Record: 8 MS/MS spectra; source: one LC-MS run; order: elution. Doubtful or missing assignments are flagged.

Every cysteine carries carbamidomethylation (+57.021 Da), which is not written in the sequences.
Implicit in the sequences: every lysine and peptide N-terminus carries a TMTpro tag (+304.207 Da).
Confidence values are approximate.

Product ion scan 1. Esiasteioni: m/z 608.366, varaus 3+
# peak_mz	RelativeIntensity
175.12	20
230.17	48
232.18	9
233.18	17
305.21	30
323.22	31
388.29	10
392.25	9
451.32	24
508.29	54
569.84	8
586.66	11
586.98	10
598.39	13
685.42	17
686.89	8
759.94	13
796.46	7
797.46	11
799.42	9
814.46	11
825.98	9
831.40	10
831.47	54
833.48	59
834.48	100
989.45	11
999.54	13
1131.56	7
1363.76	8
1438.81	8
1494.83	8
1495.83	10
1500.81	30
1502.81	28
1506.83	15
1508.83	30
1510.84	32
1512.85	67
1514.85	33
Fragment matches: 451.32 (y1+), 598.39 (y2+), 685.42 (y3+), 814.46 (y4+), 999.54 (y6+), 392.25 (b1+), 569.84 (b5++), 686.89 (b7++), 305.21 (cleaved tag)
Proposed peptide: SKGQESFK - probable, 90%
Monoisotopic mass: 1822.0770 Da
Explained intensity: 15%

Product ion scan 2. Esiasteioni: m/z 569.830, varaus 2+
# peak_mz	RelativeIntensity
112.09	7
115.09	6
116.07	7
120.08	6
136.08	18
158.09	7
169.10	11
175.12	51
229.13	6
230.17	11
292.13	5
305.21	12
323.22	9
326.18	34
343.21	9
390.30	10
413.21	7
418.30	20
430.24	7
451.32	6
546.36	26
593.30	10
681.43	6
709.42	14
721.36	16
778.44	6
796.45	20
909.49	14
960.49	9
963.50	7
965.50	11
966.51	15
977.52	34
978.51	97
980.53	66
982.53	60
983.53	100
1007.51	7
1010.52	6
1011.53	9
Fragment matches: 175.12 (y1+), 343.21 (y3+), 430.24 (y4+), 593.30 (y5+), 721.36 (y6+), 418.30 (b1+), 546.36 (b2+), 709.42 (b3+), 796.45 (b4+), 158.09 (y1-NH3+), 229.13 (y2-NH3+), 326.18 (y3-NH3+), 413.21 (y4-NH3+), 778.44 (b4-H2O+), 390.30 (a1+), 681.43 (a3+), 112.09 (immonium R-NH3), 136.08 (immonium Y), 305.21 (cleaved tag)
Proposed peptide: IQYSPAR - confident, 98%
Monoisotopic mass: 1137.6467 Da
Explained intensity: 37%

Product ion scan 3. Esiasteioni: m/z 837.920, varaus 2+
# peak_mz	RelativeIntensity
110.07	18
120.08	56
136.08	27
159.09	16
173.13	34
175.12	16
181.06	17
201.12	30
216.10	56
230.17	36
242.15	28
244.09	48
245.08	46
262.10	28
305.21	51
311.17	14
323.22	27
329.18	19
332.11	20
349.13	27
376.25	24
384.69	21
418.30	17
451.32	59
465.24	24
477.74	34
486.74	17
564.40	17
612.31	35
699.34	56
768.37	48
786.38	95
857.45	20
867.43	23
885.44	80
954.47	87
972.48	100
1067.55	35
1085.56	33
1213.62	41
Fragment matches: 262.10 (y2+), 349.13 (y3+), 465.24 (b1+), 612.31 (b2+), 699.34 (b3+), 786.38 (b4+), 885.44 (b5+), 972.48 (b6+), 1085.56 (b7+), 1213.62 (b8+), 244.09 (y2-H2O+), 245.08 (y2-NH3+), 332.11 (y3-NH3+), 768.37 (b4-H2O+), 867.43 (b5-H2O+), 954.47 (b6-H2O+), 1067.55 (b7-H2O+), 857.45 (a5+), 173.13 (internal SL-CO), 201.12 (internal SL), 216.10 (internal SQ), 242.15 (internal LQ), 311.17 (internal SLQ-H2O), 329.18 (internal SLQ), 120.08 (immonium F), 305.21 (cleaved tag)
Proposed peptide: CFSSVSLQLSQD - confident, 99%
Monoisotopic mass: 1673.8255 Da
Explained intensity: 77%

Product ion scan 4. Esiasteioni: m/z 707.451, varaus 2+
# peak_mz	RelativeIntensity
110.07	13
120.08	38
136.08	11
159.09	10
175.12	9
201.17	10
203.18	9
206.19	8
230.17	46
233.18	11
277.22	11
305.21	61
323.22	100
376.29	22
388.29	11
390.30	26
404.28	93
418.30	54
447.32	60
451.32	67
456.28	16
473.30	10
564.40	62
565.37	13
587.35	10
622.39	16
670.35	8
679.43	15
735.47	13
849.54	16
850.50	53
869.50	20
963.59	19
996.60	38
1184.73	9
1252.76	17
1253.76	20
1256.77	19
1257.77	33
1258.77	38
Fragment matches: 451.32 (y1+), 564.40 (y2+), 679.43 (y3+), 849.54 (y5+), 996.60 (y6+), 418.30 (b1+), 565.37 (b2+), 622.39 (b3+), 735.47 (b4+), 850.50 (b5+), 963.59 (b6+), 390.30 (a1+), 120.08 (immonium F), 305.21 (cleaved tag)
Proposed peptide: IFGLDIK - probable, 90%; IFGLDLK - unlikely, 10%
Monoisotopic mass: 1412.8888 Da
Explained intensity: 44%

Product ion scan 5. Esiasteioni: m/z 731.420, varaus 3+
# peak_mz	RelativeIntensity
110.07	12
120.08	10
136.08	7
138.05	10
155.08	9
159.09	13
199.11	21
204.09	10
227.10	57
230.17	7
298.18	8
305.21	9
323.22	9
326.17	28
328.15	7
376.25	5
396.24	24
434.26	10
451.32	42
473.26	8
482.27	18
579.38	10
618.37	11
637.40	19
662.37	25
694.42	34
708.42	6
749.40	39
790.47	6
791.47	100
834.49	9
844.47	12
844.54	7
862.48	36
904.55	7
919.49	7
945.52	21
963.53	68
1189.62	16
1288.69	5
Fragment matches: 451.32 (y1+), 637.40 (y2+), 694.42 (y3+), 791.47 (y4+), 396.24 (y4++), 904.55 (y5+), 434.26 (b1+), 662.37 (b3+), 749.40 (b4+), 862.48 (b5+), 963.53 (b6+), 1189.62 (b8+), 1288.69 (b9+), 844.47 (b5-H2O+), 945.52 (b6-H2O+), 834.49 (a5+), 155.08 (internal PG), 199.11 (internal TP), 227.10 (internal PE), 326.17 (internal PEV), 328.15 (internal TPE), 159.09 (immonium W), 305.21 (cleaved tag)
Proposed peptide: ELDSITPEVLPGWK - confident, 99%
Monoisotopic mass: 2191.2386 Da
Explained intensity: 80%

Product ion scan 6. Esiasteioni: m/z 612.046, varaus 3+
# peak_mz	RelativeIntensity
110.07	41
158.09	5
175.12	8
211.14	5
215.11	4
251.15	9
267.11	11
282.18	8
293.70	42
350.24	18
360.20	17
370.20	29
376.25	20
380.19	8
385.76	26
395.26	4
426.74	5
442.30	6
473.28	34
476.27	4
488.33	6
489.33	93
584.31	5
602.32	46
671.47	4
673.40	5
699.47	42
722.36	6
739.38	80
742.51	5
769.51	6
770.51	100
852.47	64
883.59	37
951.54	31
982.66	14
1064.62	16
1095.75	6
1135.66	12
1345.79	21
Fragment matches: 175.12 (y1+), 360.20 (y4+), 473.28 (y5+), 602.32 (y6+), 739.38 (y7+), 370.20 (y7++), 852.47 (y8+), 426.74 (y8++), 951.54 (y9+), 476.27 (y9++), 1064.62 (y10+), 1135.66 (y11+), 1345.79 (y13+), 673.40 (y13++), 376.25 (b1+), 489.33 (b2+), 699.47 (b4+), 770.51 (b5+), 883.59 (b6+), 982.66 (b7+), 1095.75 (b8+), 158.09 (y1-NH3+), 215.11 (y2-NH3+), 584.31 (y6-H2O+), 722.36 (y7-NH3+), 671.47 (a4+), 742.51 (a5+), 211.14 (internal LP), 251.15 (internal LH), 267.11 (internal HE), 282.18 (internal PLA), 380.19 (internal LHE), 395.26 (internal LPLA), 110.07 (immonium H)
Proposed peptide: ALPLALVLHELGAGR - confident, 99%
Monoisotopic mass: 1833.1161 Da
Explained intensity: 89%

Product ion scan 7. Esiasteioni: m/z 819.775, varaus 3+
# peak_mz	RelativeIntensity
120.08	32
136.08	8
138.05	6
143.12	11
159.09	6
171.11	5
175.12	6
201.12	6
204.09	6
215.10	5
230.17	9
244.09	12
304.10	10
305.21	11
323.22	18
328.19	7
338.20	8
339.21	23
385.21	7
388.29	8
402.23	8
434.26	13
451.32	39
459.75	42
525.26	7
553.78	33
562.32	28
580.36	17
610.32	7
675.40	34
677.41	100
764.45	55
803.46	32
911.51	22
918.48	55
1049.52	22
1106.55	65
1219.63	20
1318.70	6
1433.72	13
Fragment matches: 451.32 (y1+), 580.36 (y2+), 677.41 (y3+), 339.21 (y3++), 764.45 (y4+), 911.51 (y5+), 434.26 (b1+), 562.32 (b2+), 675.40 (b3+), 803.46 (b4+), 918.48 (b5+), 1049.52 (b6+), 1106.55 (b7+), 1219.63 (b8+), 1318.70 (b9+), 1433.72 (b10+), 143.12 (internal GL-CO), 171.11 (internal GL), 215.10 (internal VD), 244.09 (internal QD), 304.10 (internal DMG), 328.19 (internal LVD), 385.21 (internal GLVD), 120.08 (immonium F), 305.21 (cleaved tag)
Proposed peptide: EQLQDMGLVDLFSPEK - confident, 99%
Monoisotopic mass: 2456.3118 Da
Explained intensity: 78%

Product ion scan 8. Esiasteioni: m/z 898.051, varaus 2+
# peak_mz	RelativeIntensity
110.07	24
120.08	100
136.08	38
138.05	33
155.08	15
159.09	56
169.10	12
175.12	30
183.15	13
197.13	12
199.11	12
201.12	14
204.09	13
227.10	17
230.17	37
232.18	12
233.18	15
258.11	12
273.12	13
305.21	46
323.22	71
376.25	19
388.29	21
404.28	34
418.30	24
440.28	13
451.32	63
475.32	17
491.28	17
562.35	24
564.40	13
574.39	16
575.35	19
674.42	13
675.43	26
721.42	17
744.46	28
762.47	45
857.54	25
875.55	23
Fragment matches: 451.32 (y1+), 376.25 (b1+), 491.28 (b2+), 305.21 (cleaved tag)
Proposed peptide: ADGLAVIGVLMK - possible, 50%; LGSLFVKHER with an M+1 precursor - unlikely, 10%

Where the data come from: Sample from Homo sapiens. Protein digestion was performed with trypsin. Spectra were acquired by HCD fragmentation; the instrument was Orbitrap Exploris 480.